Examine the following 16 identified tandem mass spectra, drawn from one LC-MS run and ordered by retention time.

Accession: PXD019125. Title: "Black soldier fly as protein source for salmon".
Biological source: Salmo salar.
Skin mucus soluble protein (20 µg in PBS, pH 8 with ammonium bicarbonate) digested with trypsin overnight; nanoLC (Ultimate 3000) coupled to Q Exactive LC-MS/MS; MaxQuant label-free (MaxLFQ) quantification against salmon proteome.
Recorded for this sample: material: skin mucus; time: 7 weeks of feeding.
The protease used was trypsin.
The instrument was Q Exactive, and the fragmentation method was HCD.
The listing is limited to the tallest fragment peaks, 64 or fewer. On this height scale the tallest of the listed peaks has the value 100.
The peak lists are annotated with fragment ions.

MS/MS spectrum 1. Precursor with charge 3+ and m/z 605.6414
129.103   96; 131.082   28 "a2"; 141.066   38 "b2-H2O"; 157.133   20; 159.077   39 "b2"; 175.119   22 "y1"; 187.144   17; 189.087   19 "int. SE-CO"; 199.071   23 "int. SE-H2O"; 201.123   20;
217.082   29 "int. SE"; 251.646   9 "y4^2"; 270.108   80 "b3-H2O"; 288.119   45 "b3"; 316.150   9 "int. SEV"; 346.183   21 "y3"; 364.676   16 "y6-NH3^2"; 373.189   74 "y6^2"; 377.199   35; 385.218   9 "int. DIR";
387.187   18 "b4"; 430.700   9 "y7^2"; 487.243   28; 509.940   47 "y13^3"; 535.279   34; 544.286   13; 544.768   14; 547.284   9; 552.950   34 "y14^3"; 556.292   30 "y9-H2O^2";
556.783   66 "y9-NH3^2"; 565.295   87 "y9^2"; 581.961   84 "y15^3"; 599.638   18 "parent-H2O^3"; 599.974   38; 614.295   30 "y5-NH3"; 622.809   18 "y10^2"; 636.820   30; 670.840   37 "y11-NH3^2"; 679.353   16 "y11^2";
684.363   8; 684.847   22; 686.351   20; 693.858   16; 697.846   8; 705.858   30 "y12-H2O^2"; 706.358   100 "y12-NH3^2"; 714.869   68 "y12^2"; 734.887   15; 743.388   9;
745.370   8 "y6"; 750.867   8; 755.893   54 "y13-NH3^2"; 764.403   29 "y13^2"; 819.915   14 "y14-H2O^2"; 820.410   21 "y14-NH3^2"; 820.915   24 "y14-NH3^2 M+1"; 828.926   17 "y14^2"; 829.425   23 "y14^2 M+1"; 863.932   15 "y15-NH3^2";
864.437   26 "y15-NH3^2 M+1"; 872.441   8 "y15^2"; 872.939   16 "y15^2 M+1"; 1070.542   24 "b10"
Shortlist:
* ASEVAIDIRDNERNGR [high, 99%]
PTMs: none

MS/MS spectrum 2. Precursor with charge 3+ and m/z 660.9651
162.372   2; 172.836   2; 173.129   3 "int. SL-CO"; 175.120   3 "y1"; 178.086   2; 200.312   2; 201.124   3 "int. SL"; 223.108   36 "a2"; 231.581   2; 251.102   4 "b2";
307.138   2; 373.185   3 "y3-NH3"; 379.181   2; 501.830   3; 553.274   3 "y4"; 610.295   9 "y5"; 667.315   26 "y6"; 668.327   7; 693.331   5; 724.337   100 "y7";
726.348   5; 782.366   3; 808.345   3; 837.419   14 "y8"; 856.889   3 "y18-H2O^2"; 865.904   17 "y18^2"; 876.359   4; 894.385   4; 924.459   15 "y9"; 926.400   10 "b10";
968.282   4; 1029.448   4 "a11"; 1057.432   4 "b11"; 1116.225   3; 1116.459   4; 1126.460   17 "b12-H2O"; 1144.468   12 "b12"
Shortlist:
* SYGGSRGSSSMSLGGGYQSR [fairly high, 90%]
PTMs: none

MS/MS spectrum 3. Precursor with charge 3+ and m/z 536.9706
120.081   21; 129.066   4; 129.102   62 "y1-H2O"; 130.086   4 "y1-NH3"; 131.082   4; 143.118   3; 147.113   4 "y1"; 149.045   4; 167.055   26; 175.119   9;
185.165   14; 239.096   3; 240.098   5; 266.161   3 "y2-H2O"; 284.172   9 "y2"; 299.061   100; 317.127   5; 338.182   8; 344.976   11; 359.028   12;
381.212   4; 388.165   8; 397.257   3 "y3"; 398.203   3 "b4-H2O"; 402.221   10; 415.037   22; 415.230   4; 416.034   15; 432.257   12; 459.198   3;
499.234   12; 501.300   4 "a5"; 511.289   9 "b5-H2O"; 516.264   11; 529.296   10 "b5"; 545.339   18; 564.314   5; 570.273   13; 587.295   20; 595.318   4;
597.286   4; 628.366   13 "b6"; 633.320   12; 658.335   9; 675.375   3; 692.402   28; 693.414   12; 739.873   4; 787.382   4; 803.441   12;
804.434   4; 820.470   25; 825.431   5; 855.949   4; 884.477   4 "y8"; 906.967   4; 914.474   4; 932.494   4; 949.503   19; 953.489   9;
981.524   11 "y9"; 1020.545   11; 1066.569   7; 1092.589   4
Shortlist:
* KADTIVPSDSVVIHK [fairly high, 90%]
PTMs: none
Likely interfering peptide: KAAMNAAEQFIREK (3+, m/z 536.28): 432.257 (y3) | 545.339 (y4) | 587.295 (b6) | 658.335 (b7) | 787.382 (b8) | 820.470 (y6) | 949.503 (y7) | 1020.545 (y8)

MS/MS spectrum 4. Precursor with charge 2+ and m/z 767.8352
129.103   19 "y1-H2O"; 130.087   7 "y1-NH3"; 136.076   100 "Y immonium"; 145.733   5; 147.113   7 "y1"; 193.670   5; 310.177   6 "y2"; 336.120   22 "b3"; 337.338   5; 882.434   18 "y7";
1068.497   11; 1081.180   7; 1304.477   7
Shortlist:
* GDYMWSNNKEYK [fairly high, 90%]
PTMs: none

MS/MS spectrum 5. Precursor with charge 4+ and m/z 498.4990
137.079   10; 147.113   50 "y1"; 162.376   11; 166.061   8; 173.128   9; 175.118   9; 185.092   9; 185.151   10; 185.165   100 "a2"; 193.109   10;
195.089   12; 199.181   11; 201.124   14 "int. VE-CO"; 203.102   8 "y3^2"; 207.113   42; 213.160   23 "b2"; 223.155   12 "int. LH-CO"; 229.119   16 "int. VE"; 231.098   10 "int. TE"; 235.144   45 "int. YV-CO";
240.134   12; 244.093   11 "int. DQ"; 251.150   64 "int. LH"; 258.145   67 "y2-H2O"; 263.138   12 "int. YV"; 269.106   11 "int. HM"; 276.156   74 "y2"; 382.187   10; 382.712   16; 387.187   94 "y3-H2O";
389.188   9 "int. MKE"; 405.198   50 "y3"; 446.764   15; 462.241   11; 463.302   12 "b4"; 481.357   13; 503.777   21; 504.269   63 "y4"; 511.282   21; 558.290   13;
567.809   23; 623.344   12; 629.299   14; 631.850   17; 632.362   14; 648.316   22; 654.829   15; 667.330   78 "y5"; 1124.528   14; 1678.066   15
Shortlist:
* VILHMKEDQTEYVEEK [fairly high, 90%]
PTMs: none

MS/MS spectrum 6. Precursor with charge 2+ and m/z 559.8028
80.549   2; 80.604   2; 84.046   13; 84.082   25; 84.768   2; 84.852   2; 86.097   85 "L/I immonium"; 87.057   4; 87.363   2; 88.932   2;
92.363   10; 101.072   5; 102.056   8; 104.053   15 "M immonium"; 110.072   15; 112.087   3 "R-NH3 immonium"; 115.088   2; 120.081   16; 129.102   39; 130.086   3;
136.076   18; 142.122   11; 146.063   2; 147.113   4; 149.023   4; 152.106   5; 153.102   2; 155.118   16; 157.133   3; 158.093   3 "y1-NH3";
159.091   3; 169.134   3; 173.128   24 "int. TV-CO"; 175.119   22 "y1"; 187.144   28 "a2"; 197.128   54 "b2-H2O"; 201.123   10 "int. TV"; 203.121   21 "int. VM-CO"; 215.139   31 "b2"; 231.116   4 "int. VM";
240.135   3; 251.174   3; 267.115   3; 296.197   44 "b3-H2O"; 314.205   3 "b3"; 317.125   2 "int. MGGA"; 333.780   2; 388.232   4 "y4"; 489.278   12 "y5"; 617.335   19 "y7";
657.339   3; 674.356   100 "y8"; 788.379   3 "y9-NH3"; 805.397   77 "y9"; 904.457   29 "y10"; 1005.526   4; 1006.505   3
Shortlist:
* LTVMGGATGGVR [high, 99%]
PTMs: none

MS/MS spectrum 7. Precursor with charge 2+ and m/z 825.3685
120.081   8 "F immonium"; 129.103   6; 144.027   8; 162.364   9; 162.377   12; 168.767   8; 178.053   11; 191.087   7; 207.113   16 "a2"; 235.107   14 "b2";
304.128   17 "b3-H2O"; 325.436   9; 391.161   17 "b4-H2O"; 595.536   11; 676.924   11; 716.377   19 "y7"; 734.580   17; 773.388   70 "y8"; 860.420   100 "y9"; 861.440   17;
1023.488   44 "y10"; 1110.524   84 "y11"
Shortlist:
* SFSSMSYSGPSQGATR [fairly high, 90%]
PTMs: none

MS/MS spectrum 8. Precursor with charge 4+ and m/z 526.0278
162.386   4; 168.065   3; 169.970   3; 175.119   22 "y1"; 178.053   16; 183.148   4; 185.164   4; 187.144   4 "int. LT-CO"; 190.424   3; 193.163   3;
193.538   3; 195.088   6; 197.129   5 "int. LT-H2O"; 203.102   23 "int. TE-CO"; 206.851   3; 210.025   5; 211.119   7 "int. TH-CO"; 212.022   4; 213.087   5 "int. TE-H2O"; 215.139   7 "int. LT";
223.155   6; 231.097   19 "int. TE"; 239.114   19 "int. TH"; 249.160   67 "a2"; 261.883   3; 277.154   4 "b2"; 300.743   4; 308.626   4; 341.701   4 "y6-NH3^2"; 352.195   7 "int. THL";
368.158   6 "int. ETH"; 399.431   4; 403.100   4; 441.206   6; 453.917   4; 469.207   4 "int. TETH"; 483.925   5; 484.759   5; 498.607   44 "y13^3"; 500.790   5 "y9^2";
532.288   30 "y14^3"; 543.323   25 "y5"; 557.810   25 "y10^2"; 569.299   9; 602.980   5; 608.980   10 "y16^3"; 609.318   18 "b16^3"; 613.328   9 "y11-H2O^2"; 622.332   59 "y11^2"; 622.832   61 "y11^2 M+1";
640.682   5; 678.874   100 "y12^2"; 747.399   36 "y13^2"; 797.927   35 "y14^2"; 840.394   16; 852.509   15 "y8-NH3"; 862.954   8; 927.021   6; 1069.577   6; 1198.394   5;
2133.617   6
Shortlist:
* YLTETHLENMGIRPLGTR [high, 99%]
PTMs: none

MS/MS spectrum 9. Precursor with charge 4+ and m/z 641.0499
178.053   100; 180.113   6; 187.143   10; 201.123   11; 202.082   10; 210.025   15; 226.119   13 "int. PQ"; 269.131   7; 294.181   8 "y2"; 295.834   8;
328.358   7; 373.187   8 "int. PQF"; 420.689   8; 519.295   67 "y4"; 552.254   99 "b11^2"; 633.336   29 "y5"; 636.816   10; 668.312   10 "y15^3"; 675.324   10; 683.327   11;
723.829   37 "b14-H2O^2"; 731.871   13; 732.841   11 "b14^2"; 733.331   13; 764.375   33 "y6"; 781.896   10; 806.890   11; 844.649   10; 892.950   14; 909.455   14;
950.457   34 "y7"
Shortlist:
* KGSTAGGC[Carbamidomethyl]RNNPYTFWMNPQFK [fairly high, 90%]
PTMs: carbamidomethylation on C8

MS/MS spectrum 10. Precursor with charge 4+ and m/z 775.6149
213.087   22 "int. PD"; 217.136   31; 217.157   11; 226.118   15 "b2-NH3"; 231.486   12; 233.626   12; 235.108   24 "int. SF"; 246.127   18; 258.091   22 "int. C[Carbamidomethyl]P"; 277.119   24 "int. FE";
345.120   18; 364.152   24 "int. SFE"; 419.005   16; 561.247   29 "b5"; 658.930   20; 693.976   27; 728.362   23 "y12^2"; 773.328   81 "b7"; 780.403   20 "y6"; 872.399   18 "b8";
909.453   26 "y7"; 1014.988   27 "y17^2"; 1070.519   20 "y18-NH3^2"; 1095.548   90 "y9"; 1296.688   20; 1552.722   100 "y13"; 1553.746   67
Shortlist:
* NKASC[Carbamidomethyl]PDVAQSFEIPC[Carbamidomethyl]SLSVENERYAK [fairly high, 90%]
PTMs: carbamidomethylation on C5 and carbamidomethylation on C16

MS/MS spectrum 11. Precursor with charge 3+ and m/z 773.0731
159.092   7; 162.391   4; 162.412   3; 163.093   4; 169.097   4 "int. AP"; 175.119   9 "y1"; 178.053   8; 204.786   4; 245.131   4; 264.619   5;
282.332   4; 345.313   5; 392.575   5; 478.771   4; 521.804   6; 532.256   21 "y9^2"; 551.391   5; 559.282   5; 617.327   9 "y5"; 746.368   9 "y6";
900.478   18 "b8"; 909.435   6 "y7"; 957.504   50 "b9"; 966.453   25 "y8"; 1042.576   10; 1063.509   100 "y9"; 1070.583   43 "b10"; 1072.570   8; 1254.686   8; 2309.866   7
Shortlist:
* IISREVSDGIIAPGYEEEALR [fairly high, 90%]
PTMs: none

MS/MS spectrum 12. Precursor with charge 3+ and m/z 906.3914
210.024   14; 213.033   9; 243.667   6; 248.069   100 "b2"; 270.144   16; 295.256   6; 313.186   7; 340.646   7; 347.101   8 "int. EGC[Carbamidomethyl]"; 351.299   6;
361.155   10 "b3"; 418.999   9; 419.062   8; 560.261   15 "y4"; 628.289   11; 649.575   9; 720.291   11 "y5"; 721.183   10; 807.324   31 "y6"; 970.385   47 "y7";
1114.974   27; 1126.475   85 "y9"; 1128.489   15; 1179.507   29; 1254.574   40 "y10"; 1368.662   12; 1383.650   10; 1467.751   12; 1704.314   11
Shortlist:
* SC[Carbamidomethyl]IEGC[Carbamidomethyl]WDQDVLKGVYSC[Carbamidomethyl]PQC[Carbamidomethyl]R [fairly high, 90%]
PTMs: carbamidomethylation on C2, carbamidomethylation on C6, carbamidomethylation on C18 and carbamidomethylation on C21

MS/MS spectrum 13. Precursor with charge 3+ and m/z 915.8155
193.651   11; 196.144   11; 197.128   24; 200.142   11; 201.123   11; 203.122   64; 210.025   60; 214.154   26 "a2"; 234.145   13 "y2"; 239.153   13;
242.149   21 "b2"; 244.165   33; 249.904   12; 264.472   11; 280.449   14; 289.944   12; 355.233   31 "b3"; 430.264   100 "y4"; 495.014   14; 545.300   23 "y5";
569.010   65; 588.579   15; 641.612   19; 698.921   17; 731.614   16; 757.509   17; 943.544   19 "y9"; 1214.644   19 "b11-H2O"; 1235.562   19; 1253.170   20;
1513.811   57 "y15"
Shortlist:
* QLLVTSSC[Carbamidomethyl]SQKPSDASLTALLDPVSK [fairly high, 90%]
PTMs: carbamidomethylation on C8

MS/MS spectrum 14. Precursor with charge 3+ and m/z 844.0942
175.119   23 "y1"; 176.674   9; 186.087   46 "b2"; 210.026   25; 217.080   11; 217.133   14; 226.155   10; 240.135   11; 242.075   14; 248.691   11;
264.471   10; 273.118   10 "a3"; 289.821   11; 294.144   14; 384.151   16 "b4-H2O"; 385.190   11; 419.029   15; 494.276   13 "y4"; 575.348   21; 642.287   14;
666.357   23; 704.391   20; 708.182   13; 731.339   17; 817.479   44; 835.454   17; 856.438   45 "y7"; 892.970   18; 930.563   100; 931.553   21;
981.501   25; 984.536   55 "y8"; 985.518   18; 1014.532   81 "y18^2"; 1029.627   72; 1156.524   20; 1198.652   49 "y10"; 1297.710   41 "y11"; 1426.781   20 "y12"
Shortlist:
* NADTTPFGTQAEVTLKTNFFATR [fairly high, 90%]
PTMs: none

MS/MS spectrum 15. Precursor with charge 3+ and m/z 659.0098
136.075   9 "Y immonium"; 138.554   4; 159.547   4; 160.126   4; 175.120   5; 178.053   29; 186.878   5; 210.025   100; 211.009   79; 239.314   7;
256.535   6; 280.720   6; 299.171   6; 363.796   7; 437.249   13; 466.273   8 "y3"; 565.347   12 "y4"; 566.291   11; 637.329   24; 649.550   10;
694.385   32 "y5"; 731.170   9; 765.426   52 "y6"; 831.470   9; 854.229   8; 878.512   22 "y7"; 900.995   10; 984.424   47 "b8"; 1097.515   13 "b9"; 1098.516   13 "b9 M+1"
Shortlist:
* MDTRFFGELLAEVYRK [fairly high, 90%]
PTMs: none

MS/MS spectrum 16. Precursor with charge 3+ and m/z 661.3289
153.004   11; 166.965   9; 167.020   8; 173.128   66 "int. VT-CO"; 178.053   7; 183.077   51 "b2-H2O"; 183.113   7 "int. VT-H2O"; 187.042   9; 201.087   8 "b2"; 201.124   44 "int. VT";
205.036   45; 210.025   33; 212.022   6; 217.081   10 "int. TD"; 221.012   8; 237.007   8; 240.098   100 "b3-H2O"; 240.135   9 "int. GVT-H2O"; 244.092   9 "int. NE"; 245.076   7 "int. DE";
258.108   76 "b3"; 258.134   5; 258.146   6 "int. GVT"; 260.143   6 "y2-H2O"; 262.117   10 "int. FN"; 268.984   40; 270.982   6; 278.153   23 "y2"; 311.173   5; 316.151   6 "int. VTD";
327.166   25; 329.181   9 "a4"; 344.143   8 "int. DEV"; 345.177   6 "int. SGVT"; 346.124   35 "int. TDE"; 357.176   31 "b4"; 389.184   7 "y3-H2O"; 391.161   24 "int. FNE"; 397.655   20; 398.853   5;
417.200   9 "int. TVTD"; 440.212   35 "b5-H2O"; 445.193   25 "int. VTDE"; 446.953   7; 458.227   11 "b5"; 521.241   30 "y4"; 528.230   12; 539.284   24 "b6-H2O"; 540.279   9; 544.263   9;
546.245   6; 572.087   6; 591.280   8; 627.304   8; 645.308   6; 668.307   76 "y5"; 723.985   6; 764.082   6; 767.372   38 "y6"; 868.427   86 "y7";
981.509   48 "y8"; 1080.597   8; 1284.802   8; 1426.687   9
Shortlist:
* [Acetyl]-ASGVTVTDEVITVFNEMK [high, 99%]
PTMs: acetylation on the N-terminus